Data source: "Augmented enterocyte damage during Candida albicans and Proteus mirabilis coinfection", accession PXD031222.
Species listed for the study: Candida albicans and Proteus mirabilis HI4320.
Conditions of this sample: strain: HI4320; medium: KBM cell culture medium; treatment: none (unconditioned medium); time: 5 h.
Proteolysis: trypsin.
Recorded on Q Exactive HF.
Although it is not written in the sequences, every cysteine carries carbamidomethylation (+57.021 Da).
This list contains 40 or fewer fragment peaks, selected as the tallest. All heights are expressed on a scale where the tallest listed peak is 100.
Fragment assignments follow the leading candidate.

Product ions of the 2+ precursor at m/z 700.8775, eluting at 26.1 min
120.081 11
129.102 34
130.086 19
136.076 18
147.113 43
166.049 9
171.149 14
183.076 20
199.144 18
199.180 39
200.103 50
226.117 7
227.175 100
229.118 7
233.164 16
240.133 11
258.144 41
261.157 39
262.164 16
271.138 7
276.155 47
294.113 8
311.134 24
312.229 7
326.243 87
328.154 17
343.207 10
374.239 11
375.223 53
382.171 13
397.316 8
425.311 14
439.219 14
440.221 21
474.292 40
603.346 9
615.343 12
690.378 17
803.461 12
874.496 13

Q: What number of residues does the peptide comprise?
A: 13 residues in total.

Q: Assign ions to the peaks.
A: 129.102 y1-H2O | 130.086 y1-NH3 | 147.113 y1 | 183.076 b2-NH3 | 200.103 b2 | 261.157 y2 | 271.138 int(AQA) | 311.134 b3-NH3 | 374.239 y3 | 382.171 b4-NH3 | 603.346 y5 | 690.378 y6 | 803.461 y7 | 874.496 y8

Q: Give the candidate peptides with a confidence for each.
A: AQQAQALSTQINK
Posterior probability: 99%
Not ruled out: -

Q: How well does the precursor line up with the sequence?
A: Error in ppm: -1.1 (calculated m/z 700.8782).

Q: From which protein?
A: Membrane protein (PMI0041, B4F2X7, Proteus mirabilis), residues 393 to 405.